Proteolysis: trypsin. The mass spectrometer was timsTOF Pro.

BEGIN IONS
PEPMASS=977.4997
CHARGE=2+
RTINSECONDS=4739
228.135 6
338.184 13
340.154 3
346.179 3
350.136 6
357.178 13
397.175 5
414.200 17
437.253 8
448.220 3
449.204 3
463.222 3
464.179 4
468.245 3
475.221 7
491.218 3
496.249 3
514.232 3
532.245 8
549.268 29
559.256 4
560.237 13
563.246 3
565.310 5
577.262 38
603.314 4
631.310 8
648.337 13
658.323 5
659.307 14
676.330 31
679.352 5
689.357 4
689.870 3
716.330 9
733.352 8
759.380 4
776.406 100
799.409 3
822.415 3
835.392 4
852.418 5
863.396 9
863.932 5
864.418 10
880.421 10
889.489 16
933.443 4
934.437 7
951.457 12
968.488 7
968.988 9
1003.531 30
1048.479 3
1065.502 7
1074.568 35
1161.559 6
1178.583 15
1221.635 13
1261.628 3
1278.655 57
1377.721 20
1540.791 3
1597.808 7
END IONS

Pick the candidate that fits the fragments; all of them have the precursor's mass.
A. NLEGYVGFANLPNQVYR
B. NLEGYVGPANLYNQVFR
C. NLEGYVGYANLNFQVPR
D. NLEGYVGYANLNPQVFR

NLEGYVGFANLPNQVYR, option A. Counting the matched b and y ions gives 25 for A, 14 for B, 14 for C and 14 for D.

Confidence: 0.99
Ions assigned:
b2	228.135
y2	338.184
b3-17	340.154
EGY internal	350.136
b3	357.178
b4-17	397.175
b4	414.200
y3	437.253
EGYV internal	449.204
LEGY internal	463.222
a5	549.268
b5-18	559.256
b5-17	560.237
y4	565.310
b5	577.262
a6	648.337
b6-18	658.323
b6-17	659.307
b6	676.330
y5	679.352
b7-17	716.330
b7	733.352
y6-17	759.380
y6	776.406
y14^2+	799.409
b8-17	863.396
y15^2+	863.932
b8	880.421
y7	889.489
b9-18	933.443
b9-17	934.437
b9	951.457
prec-18^2+	968.488
prec-17^2+	968.988
y8	1003.531
b10-17	1048.479
b10	1065.502
y9	1074.568
b11-17	1161.559
b11	1178.583
y10	1221.635
y11-17	1261.628
y11	1278.655
y12	1377.721
y13	1540.791
y14	1597.808